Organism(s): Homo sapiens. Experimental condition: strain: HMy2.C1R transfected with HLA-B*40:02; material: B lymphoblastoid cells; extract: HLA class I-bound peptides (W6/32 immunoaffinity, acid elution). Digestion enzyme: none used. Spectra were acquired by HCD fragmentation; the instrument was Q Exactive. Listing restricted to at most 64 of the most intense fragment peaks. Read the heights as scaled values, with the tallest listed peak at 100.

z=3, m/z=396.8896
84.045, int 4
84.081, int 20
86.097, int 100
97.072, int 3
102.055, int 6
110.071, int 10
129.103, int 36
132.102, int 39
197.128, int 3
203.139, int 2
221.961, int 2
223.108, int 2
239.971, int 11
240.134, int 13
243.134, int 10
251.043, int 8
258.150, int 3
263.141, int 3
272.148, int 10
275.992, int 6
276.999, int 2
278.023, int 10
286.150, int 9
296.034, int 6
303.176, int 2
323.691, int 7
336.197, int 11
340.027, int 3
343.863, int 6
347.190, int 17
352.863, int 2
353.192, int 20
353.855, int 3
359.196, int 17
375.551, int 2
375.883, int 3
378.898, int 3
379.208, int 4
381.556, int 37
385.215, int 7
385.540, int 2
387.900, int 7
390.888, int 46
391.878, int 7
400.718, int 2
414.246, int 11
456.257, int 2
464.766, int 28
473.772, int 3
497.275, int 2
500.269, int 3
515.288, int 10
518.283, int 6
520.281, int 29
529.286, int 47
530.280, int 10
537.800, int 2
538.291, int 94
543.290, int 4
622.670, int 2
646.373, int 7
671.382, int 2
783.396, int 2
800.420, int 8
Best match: REKEKEKEL, 99%
Modified residues: none | Molecular formula: C50H89N15O18 | Precursor error: -3.4 ppm | Matched intensity: 53% | Bond coverage: 7 of 8 | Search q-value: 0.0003 | From protein: ATP-dependent RNA helicase DHX15 (DHX15, O43143) | Location: 53-61 | Observed mass: 1187.647 Da
Annotation:
* 84.045 = Imm-E-H2O
* 84.081 = Imm-K-NH3
* 86.097 = Imm-L/I
* 102.055 = Imm-E
* 132.102 = y1
* 243.134 = y2-H2O
* 263.141 = b4-H2O 2+
* 272.148 = b4 2+
* 286.150 = b2
* 323.691 = y5 2+
* 336.197 = b5 2+
* 379.208 = y6-H2O 2+
* 390.888 = p-H2O 3+
* 400.718 = b6 2+
* 414.246 = b3
* 456.257 = b7-NH3 2+
* 464.766 = b7 2+
* 500.269 = y4-H2O
* 518.283 = y4
* 520.281 = b8-H2O 2+
* 529.286 = b8 2+
* 543.290 = b4
* 646.373 = y5
* 671.382 = b5
* 783.396 = b6-NH3
* 800.420 = b6